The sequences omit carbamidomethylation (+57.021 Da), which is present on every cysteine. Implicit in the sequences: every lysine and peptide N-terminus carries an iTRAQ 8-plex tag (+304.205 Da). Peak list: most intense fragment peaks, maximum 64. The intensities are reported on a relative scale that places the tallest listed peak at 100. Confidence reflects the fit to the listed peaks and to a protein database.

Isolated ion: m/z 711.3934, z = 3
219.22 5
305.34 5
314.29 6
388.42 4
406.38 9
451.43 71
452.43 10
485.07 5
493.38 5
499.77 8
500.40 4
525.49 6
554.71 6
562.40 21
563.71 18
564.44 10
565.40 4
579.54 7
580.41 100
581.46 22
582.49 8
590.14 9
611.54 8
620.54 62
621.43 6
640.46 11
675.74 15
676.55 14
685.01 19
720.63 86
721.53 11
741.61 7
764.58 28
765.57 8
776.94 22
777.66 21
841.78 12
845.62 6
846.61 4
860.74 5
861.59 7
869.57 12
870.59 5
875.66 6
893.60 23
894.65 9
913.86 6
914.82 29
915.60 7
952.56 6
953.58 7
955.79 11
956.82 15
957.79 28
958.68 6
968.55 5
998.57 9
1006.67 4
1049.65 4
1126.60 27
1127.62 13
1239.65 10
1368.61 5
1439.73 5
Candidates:
  TSFTQEQIEALEK (confidence 0.99)
PTMs: only the fixed ones | Elemental formula: C80[13C]14H154N22[15N]2O31 | Calculated mass: 2131.1622 Da | Precursor mass error: -1.8 ppm | Intensity explained: 69% | Backbone bonds with an ion: 12 of 12 | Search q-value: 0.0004 | Protein: Paired box protein Pax-6 (Pax6, P63016) | Position in protein: 215-227
Peak assignments: 451.43 = y1 +K, 580.41 = y2 +E, 764.58 = y4 +AL, 893.60 = y5 +E, 1006.67 = y6 +I, 406.38 = b1 +T, 493.38 = b2 +S, 640.46 = b3 +F, 741.61 = b4 +T, 869.57 = b5 +Q, 998.57 = b6 +E, 499.77 = b6^2, 1126.60 = b7 +Q, 563.71 = b7^2, 1239.65 = b8 +I, 620.54 = b8^2, 685.01 = b9^2 +E, 1439.73 = b10 +A, 720.63 = b10^2, 776.94 = b11^2 +L, 841.78 = b12^2 +E, 562.40 = y2-18, 875.66 = y5-18, 611.54 = b8-18^2, 452.43 = y1 M+1, 581.46 = y2 M+1, 765.57 = y4 M+1, 870.59 = b5 M+1, 894.65 = y5 M+1, 1127.62 = b7 M+1

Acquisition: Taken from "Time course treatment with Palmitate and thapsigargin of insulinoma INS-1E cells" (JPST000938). Species: Rattus rattus. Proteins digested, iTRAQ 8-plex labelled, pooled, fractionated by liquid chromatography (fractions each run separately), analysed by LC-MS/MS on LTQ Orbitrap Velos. The sample: material: INS-1E insulinoma cells; strain: INS-1E. Protein digestion was performed with trypsin. Instrument = LTQ Orbitrap Velos; fragmentation = CID. Low-resolution MS/MS; allow 0.5 m/z on fragment masses.